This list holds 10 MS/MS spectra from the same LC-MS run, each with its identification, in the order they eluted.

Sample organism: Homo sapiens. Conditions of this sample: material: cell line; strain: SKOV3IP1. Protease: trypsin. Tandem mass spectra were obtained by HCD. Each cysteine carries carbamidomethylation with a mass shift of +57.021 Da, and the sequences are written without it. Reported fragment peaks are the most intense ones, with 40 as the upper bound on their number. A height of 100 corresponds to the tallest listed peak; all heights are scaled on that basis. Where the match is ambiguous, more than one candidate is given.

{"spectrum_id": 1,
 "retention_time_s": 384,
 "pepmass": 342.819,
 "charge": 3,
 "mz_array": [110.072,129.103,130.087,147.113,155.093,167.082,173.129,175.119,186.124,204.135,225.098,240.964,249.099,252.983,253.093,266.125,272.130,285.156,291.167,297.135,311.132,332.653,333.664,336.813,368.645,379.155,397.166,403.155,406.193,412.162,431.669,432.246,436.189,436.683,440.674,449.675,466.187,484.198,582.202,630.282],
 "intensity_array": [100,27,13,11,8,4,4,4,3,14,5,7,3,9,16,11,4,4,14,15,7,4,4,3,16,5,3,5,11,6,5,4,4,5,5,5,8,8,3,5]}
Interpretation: HQMSHDSGK
Match probability: 0.99
Cleavages seen: 8 of 8
Observed mass: 1025.435 Da
Stretches of unproven order: none
Fragment annotation: Imm-H (110.072), y1-H2O (129.103), y1-NH3 (130.087), y1 (147.113), y2-H2O (186.124), y2 (204.135), int(SH) (225.098), b2-NH3 (249.099), int(HD) (253.093), b2 (266.125), y5 2+ (272.130), y3 (291.167), y8 3+ (297.135), b5 2+ (311.132), prec-H2O 3+ (336.813), b6 2+ (368.645), b3-H2O (379.155), b3 (397.166), b7-H2O 2+ (403.155), y4 (406.193), b7 2+ (412.162), b8-H2O 2+ (431.669), y8-H2O 2+ (436.189), y8-NH3 2+ (436.683), b8 2+ (440.674), b4-H2O (466.187), b4 (484.198), y6 (630.282)

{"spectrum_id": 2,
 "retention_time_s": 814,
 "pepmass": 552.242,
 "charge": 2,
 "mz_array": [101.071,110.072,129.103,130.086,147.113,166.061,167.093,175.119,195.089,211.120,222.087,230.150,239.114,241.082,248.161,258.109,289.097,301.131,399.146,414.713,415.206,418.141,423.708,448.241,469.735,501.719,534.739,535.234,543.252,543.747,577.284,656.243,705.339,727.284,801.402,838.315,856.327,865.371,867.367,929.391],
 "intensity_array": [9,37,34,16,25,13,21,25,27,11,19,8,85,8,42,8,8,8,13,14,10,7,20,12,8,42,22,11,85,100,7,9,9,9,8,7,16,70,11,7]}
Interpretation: THCQEAETK
Match probability: 0.99
Cleavages seen: 8 of 8
Observed mass: 1102.469 Da
Stretches of unproven order: none
Fragment annotation: Imm-Q (101.071), Imm-H (110.072), y1-H2O (129.103), y1-NH3 (130.086), y1 (147.113), a2 (211.120), y2-H2O (230.150), b2 (239.114), y2 (248.161), int(QE) (258.109), int(CQ) (289.097), b3 (399.146), int(CQE) (418.141), y4 (448.241), y8 2+ (501.719), y5 (577.284), b5 (656.243), y6 (705.339), b6 (727.284), b7-H2O (838.315), b7 (856.327), y7 (865.371)

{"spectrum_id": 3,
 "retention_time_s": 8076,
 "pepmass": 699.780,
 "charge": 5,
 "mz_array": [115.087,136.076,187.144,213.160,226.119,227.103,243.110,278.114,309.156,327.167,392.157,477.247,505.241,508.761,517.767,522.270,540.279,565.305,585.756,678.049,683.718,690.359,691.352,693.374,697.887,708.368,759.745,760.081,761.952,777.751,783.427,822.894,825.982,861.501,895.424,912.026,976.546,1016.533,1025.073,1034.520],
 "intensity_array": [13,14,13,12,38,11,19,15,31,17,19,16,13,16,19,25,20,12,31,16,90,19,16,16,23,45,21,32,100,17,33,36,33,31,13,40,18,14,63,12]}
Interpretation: QNPSLPAPQTLAGGNPETAQPHAGTLPRPRPVPK
Match probability: 0.90
Cleavages seen: 12 of 33
Observed mass: 3493.864 Da
Stretches of unproven order: Q1-N2, P3-L5, P6-A7, P8-T10, G13-N15, P21-K34
Fragment annotation: int(PQ) (226.119), int(PE) (227.103), b2 (243.110), int(PQT-H2O) (309.156), int(PQT) (327.167), b5-H2O (522.270), b5 (540.279), y19 3+ (683.718), b7-H2O (690.359), b7 (708.368), y22 3+ (759.745), y22 3+ isotope (760.081), y14 2+ (761.952), y23 3+ (783.427), y15 2+ (825.982), y16 2+ (861.501), y17 2+ (912.026), y18 2+ (976.546), y19 2+ (1025.073), b10 (1034.520)

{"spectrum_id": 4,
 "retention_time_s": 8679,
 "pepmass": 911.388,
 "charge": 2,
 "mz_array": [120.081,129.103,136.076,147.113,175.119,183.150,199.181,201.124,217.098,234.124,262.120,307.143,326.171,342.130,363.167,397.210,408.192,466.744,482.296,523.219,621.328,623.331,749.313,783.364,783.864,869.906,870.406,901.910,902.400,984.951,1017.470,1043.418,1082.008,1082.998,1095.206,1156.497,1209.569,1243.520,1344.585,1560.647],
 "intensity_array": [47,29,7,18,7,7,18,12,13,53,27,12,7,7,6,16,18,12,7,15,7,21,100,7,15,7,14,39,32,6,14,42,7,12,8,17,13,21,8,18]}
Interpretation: NFTDTSLMYPEDTCK
Match probability: 0.99
Cleavages seen: 11 of 14
Observed mass: 1820.761 Da
Stretches of unproven order: N1-F2, M8-Y9, P10-E11
Fragment annotation: Imm-F (120.081), y1-H2O (129.103), Imm-Y (136.076), y1 (147.113), int(SL) (201.124), a2 (234.124), b2 (262.120), y2 (307.143), int(PED) (342.130), b3 (363.167), y3 (408.192), y4 (523.219), y6 (749.313), y8 (1043.418), y9 (1156.497), y10 (1243.520), y11 (1344.585), y13 (1560.647)

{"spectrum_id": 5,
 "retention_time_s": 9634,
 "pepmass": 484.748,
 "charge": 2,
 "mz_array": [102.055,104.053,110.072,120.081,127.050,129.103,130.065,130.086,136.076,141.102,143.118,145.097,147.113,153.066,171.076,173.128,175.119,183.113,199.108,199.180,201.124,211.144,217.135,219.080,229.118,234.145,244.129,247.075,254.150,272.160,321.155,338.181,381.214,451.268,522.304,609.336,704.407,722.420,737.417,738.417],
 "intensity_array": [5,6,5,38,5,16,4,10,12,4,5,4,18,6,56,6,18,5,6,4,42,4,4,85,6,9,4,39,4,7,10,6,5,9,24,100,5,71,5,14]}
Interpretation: DMLSALYR
Match probability: 0.99
Cleavages seen: 6 of 7
Observed mass: 967.481 Da
Stretches of unproven order: D1-M2
Fragment annotation: Imm-M (104.053), Imm-Y (136.076), int(LS-CO) (173.128), y1 (175.119), int(LS-H2O) (183.113), int(LS) (201.124), a2 (219.080), b2 (247.075), int(LSA-H2O) (254.150), int(LSA) (272.160), y2-NH3 (321.155), y2 (338.181), y3 (451.268), y4 (522.304), y5 (609.336), y6-H2O (704.407), y6 (722.420)

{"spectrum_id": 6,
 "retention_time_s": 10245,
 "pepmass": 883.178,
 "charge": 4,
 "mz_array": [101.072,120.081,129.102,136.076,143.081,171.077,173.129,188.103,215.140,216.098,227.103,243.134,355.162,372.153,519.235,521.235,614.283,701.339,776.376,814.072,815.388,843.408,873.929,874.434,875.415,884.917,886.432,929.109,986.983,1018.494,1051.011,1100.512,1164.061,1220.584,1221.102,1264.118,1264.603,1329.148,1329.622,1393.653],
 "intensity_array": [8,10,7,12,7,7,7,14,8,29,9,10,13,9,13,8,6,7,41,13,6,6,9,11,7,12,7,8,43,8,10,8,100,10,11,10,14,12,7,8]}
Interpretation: NTSSLELEESLPEQPETGRQEEELPRFPCK
Match probability: 0.90
Cleavages seen: 8 of 29
Observed mass: 3528.683 Da
Stretches of unproven order: N1-T2, S3-L7, P12-E13, P15-E16, T17-K30
Fragment annotation: Imm-Q (101.072), Imm-F (120.081), y1-H2O (129.102), a2 (188.103), int(LE-CO) (215.140), b2 (216.098), int(PE) (227.103), int(LE) (243.134), int(PEQ) (355.162), b4-H2O (372.153), b6-H2O (614.283), y19 3+ (776.376), y20 3+ (814.072), y14 2+ (873.929), y14 2+ isotope (874.434), y23 3+ (929.109), y16 2+ (986.983), y17 2+ (1051.011), y19 2+ (1164.061), y21 2+ (1264.118)

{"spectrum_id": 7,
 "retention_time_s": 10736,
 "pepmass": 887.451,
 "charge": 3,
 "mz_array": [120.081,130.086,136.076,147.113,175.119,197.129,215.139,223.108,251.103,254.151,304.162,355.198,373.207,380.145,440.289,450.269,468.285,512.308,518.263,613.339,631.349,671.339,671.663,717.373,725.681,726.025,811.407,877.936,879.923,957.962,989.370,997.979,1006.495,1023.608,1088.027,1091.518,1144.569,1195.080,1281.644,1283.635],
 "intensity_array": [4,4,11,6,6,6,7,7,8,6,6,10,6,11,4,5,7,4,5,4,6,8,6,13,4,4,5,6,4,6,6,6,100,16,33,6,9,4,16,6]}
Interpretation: GTLTLYPCGNACTIDGLPVRQPTR
Match probability: 0.90
Cleavages seen: 8 of 23
Observed mass: 2659.331 Da
Stretches of unproven order: G1-L3, C8-D15, G16-Q21, P22-T23
Fragment annotation: Imm-Y (136.076), y1 (175.119), int(PV) (197.129), int(TL) (215.139), b3-H2O (254.151), b4-H2O (355.198), b4 (373.207), b5-H2O (468.285), y9 2+ (512.308), b6-H2O (631.349), y17 2+ (957.962), y18-NH3 2+ (997.979), y18 2+ (1006.495), y9 (1023.608), y19 2+ (1088.027), b21 2+ (1144.569), y21 2+ (1195.080)

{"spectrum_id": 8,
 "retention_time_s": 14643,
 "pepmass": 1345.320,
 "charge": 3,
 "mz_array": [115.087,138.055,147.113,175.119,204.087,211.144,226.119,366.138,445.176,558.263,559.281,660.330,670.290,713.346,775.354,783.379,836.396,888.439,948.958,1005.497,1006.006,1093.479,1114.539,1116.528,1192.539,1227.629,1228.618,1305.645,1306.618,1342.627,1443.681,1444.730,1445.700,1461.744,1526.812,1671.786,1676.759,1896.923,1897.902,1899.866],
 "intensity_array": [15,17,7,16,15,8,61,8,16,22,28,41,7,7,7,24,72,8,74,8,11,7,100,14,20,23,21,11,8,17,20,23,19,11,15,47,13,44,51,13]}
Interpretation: NCTQNFLSQVLGVQNYASIPQPMTDLPELDTPESAR
Match probability: 0.90
Cleavages seen: 16 of 35
Observed mass: 4032.938 Da
Stretches of unproven order: N1-Q9, G12-V13, Q14-S18, P20-Q21, P22-M23, P27-E28, P32-A35
Fragment annotation: y1 (175.119), int(IP) (211.144), int(PQ) (226.119), int(PMTD) (445.176), int(PMTDL) (558.263), y5 (559.281), y6 (660.330), int(PQPMTD) (670.290), y13-H2O 2+ (713.346), y7 (775.354), y15 2+ (836.396), y8 (888.439), y17 2+ (948.958), y18 2+ (1005.497), y18 2+ isotope (1006.006), b9 (1093.479), y10 (1114.539), b10 (1192.539), y11 (1227.629), b11 (1305.645), y12 (1342.627), y13 (1443.681), b13 (1461.744), y15 (1671.786), y17 (1896.923)

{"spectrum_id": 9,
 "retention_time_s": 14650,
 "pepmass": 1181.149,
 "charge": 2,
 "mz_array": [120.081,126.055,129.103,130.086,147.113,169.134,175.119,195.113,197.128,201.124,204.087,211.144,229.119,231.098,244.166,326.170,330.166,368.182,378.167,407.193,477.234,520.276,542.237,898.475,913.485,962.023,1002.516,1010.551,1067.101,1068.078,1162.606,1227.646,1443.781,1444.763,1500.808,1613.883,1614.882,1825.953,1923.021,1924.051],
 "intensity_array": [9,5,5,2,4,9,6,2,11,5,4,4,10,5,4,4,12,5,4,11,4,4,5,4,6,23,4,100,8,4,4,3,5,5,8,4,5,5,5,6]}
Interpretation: VELPPPDLGPSSALNQTLMLLR
Match probability: 0.90
Cleavages seen: 8 of 21
Observed mass: 2360.283 Da
Stretches of unproven order: V1-E2, P6-D7, P10-L21
Fragment annotation: y1 (175.119), int(PP) (195.113), a2 (201.124), int(LP) (211.144), b2 (229.119), int(PDL) (326.170), int(PPPD) (407.193), int(PPPDL) (520.276), y17 2+ (913.485), y18 2+ (962.023), y19 2+ (1010.551), y20 2+ (1067.101), y13 (1443.781), y14 (1500.808), y15 (1613.883), y15 isotope (1614.882), y17 (1825.953), y18 (1923.021)

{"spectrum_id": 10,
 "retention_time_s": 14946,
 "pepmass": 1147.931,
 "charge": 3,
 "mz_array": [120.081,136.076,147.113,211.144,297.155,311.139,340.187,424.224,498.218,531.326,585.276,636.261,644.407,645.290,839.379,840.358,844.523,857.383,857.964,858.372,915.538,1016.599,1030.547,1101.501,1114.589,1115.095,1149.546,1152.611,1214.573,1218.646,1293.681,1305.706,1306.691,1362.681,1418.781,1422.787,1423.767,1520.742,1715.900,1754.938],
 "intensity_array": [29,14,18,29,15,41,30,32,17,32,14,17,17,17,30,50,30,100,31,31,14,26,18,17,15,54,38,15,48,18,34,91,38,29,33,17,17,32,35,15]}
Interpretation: QGSPDCVIPFLPLESSPAQLSSDTASLLSGLVR
Match probability: 0.90
Cleavages seen: 11 of 32
Observed mass: 3440.771 Da
Stretches of unproven order: Q1-I8, P9-F10, P12-S16, P17-Q19, S22-D23, T24-A25, S26-L27, S29-R33
Fragment annotation: Imm-F (120.081), int(IP) (211.144), int(PAQ) (297.155), int(PLE) (340.187), y5 (531.326), y6 (644.407), b8-H2O (839.379), b8-NH3 (840.358), y8 (844.523), b8 (857.383), y17 2+ (857.964), y10 (1016.599), b10 (1101.501), y22 2+ (1114.589), b11 (1214.573), y12 (1218.646), y13 (1305.706), y14 (1418.781)